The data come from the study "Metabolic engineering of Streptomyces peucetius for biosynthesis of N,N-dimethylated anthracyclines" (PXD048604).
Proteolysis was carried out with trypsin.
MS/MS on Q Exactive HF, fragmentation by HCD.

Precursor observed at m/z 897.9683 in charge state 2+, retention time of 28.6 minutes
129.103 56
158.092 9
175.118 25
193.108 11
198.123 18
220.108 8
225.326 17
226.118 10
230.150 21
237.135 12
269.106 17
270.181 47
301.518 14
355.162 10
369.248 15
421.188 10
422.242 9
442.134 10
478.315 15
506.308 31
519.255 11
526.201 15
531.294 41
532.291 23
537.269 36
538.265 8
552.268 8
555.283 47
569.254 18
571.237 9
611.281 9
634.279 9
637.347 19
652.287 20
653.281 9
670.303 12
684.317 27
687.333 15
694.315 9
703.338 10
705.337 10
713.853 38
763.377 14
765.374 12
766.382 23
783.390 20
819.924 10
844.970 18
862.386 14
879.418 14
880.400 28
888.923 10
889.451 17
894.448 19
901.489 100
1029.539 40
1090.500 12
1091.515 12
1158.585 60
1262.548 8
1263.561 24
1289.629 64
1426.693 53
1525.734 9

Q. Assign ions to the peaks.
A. y1 +R at 175.118 | y6 at 531.294 | y10 at 901.489 | y11 +Q at 1029.539 | y12 +E at 1158.585 | y13 +M at 1289.629 | y14 +H at 1426.693 | y14++ at 713.853 | y15 +V at 1525.734 | y15++ at 763.377 | y16++ +I at 819.924 | b3 +GVI at 270.181 | b4 +V at 369.248 | b5 +H at 506.308 | b6 +M at 637.347 | b7 +E at 766.382 | b8 +Q at 894.448 | y1-NH3 at 158.092 | y14-NH3++ at 705.337 | a2 at 129.103 | a5 at 478.315 | prec-NH3++ at 889.451 | internal QP-CO at 198.123 | internal QP at 226.118 | internal VH at 237.135 | internal HM at 269.106 | internal EQP at 355.162

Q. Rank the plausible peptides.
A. GVIVHMEQPSSVGGGGKR (prob. 0.99)

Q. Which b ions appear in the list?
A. b3, b4, b5, b6, b7 and b8.

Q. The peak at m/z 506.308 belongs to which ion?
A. m/z 506.308 represents b5, namely the first 5 residues (GVIVH), charge 1+.